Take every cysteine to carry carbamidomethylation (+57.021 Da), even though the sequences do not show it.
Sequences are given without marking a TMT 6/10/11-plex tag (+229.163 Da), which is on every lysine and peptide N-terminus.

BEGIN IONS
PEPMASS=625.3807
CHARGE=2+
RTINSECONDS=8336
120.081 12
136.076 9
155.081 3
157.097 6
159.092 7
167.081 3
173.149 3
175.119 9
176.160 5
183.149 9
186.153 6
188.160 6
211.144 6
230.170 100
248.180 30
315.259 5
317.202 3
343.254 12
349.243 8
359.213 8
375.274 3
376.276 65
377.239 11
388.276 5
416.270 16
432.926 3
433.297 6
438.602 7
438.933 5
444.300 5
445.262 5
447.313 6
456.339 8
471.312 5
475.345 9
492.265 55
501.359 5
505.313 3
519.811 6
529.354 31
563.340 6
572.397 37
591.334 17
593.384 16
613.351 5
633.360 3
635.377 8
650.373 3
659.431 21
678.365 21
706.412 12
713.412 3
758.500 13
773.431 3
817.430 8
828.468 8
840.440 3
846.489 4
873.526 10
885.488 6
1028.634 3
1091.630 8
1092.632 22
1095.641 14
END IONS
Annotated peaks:
120.081  Imm-F
230.170  whole tag
349.243  a1
376.276  y1
377.239  b1
475.345  y2
492.265  b2
563.340  a3
572.397  y3
591.334  b3
650.373  a4
659.431  y4
678.365  b4
758.500  y5
873.526  y6
Best match: FDVSPVK
How sure: 99%
Molecular formula: C53[13C]8H98N10[15N]2O15; Intensity explained: 51%; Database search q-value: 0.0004; Protein: Vacuolar protein sorting-associated protein 41 homolog (VPS41, P49754); Location: 80-86; Species: Homo sapiens; Order not fixed by the main ion series: none

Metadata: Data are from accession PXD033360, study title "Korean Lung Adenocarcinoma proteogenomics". The sample comes from Homo sapiens. Conditions of this sample: material: lung tissue; clinical group: never-smoker lung adenocarcinoma without EGFR or ALK alteration; extract: tryptic peptides, high-pH reversed-phase fraction, global proteome; fraction: 11. Enzymatic digestion was performed using trypsin. Mass spectrometer Q Exactive, fragmentation HCD.